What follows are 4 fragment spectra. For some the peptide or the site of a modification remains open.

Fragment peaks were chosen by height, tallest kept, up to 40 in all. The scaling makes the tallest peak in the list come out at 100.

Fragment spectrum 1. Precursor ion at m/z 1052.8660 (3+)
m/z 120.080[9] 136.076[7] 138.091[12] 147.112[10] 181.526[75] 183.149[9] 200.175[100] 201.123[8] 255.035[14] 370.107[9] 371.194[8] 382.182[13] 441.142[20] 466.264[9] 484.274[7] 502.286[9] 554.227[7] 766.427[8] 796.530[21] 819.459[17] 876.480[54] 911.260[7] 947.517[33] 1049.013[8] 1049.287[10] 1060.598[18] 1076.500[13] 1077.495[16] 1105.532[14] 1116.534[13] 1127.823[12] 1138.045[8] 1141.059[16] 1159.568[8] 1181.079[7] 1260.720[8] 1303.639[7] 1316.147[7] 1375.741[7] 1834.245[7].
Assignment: GYADSPSKAGAAPYVQAFDSLLAGPVAEYLK
Conf.: fairly confident
Peak identities:
m/z 120.080[9] [immonium F] 136.076[7] [immonium Y] 138.091[12] [none] 147.112[10] [y1] 181.526[75] [none] 183.149[9] [none] 200.175[100] [none] 201.123[8] [none] 255.035[14] [none] 370.107[9] [none] 371.194[8] [none] 382.182[13] [none] 441.142[20] [none] 466.264[9] [none] 484.274[7] [none] 502.286[9] [none] 554.227[7] [none] 766.427[8] [none] 796.530[21] [none] 819.459[17] [y7] 876.480[54] [y8] 911.260[7] [none] 947.517[33] [y9] 1049.013[8] [none] 1049.287[10] [none] 1060.598[18] [y10] 1076.500[13] [b12] 1077.495[16] [b12 13C] 1105.532[14] [b22++] 1116.534[13] [none] 1127.823[12] [none] 1138.045[8] [none] 1141.059[16] [b23++] 1159.568[8] [none] 1181.079[7] [none] 1260.720[8] [y12] 1303.639[7] [none] 1316.147[7] [none] 1375.741[7] [y13] 1834.245[7] [none].

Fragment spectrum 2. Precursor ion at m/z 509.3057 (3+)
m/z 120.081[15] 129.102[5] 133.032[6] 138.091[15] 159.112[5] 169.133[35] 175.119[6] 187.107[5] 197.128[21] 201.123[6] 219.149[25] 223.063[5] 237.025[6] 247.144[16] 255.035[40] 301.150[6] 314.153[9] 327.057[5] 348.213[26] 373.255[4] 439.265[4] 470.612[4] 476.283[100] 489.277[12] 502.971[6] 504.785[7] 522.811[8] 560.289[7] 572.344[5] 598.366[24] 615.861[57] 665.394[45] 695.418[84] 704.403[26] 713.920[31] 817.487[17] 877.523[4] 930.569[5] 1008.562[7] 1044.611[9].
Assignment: VPVSVNLLSKNLSR
Conf.: confident
Peak identities:
m/z 120.081[15] [none] 129.102[5] [none] 133.032[6] [none] 138.091[15] [none] 159.112[5] [none] 169.133[35] [a2] 175.119[6] [y1] 187.107[5] [none] 197.128[21] [b2] 201.123[6] [none] 219.149[25] [none] 223.063[5] [none] 237.025[6] [none] 247.144[16] [none] 255.035[40] [none] 301.150[6] [int(SVN)] 314.153[9] [none] 327.057[5] [none] 348.213[26] [none] 373.255[4] [none] 439.265[4] [none] 470.612[4] [none] 476.283[100] [y13+++] 489.277[12] [y4] 502.971[6] [none] 504.785[7] [none] 522.811[8] [y9++] 560.289[7] [none] 572.344[5] [y10++] 598.366[24] [none] 615.861[57] [y11++] 665.394[45] [y12++] 695.418[84] [none] 704.403[26] [y6] 713.920[31] [y13++] 817.487[17] [y7] 877.523[4] [none] 930.569[5] [y8] 1008.562[7] [none] 1044.611[9] [y9].

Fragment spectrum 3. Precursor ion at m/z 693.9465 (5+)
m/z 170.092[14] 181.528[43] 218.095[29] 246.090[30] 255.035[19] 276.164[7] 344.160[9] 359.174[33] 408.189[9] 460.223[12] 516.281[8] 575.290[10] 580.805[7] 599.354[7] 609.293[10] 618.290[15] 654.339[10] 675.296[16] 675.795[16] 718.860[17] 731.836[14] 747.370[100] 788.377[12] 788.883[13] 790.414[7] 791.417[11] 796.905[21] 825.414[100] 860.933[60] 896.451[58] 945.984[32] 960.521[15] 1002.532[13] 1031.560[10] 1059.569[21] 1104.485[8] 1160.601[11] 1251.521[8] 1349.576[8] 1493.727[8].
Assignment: NMITGTSQADC(cam)AVLIVAAGVGEFEAGISKNGQTR
Conf.: confident
Peak identities:
m/z 170.092[14] [none] 181.528[43] [none] 218.095[29] [a2] 246.090[30] [b2] 255.035[19] [none] 276.164[7] [y2] 344.160[9] [none] 359.174[33] [b3] 408.189[9] [none] 460.223[12] [b4] 516.281[8] [y10++] 575.290[10] [y5] 580.805[7] [y11++] 599.354[7] [none] 609.293[10] [none] 618.290[15] [b6] 654.339[10] [y12++] 675.296[16] [none] 675.795[16] [none] 718.860[17] [y13++] 731.836[14] [none] 747.370[100] [y14++] 788.377[12] [none] 788.883[13] [none] 790.414[7] [y7] 791.417[11] [none] 796.905[21] [y15++] 825.414[100] [y16++] 860.933[60] [y17++] 896.451[58] [y18++] 945.984[32] [y19++] 960.521[15] [y9] 1002.532[13] [y20++] 1031.560[10] [y10] 1059.569[21] [none] 1104.485[8] [none] 1160.601[11] [y11] 1251.521[8] [none] 1349.576[8] [b13] 1493.727[8] [y14].

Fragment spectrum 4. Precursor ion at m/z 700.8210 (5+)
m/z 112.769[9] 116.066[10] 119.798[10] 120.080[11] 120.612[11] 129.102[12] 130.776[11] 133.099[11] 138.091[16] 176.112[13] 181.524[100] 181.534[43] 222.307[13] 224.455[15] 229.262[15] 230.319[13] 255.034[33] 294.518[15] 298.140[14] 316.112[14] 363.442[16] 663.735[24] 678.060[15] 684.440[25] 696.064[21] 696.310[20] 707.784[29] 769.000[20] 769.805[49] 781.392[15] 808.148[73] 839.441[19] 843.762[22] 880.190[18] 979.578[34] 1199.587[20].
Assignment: KPLVIIAEDVDGEALSTLVLNRLKVGLQVVAVK
Conf.: tentative
Peak identities:
m/z 112.769[9] [none] 116.066[10] [none] 119.798[10] [none] 120.080[11] [none] 120.612[11] [none] 129.102[12] [y1-H2O] 130.776[11] [none] 133.099[11] [none] 138.091[16] [none] 176.112[13] [none] 181.524[100] [none] 181.534[43] [none] 222.307[13] [none] 224.455[15] [none] 229.262[15] [none] 230.319[13] [none] 255.034[33] [none] 294.518[15] [none] 298.140[14] [none] 316.112[14] [int(AED)] 363.442[16] [none] 663.735[24] [none] 678.060[15] [none] 684.440[25] [none] 696.064[21] [none] 696.310[20] [none] 707.784[29] [y20+++] 769.000[20] [y14++] 769.805[49] [y22+++] 781.392[15] [none] 808.148[73] [y23+++] 839.441[19] [none] 843.762[22] [none] 880.190[18] [none] 979.578[34] [b9] 1199.587[20] [none].

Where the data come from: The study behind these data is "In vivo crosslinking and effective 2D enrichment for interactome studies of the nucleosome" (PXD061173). The sample was obtained from Homo sapiens. The digestion used trypsin. Spectra from Orbitrap Eclipse, fragmentation method HCD.